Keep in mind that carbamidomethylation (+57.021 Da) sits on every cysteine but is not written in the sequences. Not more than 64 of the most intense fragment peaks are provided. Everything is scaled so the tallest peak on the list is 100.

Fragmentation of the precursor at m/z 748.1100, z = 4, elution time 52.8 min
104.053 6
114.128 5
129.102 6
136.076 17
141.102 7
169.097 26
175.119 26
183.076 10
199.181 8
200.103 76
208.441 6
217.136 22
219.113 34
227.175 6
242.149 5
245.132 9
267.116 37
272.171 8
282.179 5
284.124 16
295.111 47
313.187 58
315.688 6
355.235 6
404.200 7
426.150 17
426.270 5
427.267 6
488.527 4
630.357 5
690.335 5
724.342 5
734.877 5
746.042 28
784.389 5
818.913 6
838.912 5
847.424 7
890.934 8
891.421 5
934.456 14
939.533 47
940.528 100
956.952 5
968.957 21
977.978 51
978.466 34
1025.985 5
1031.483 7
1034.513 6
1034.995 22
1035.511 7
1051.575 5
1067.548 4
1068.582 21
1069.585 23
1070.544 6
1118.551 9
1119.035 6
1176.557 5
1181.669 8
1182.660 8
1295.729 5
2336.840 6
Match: unidentified

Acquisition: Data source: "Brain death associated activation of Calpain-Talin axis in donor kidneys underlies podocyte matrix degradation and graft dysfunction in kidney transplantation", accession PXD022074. Sample from Homo sapiens. Sample details: run type: fraction series; material: kidney cortex biopsy, pooled; fraction: gel slice 10. Cleavage enzyme: trypsin. The instrument was Q Exactive HF.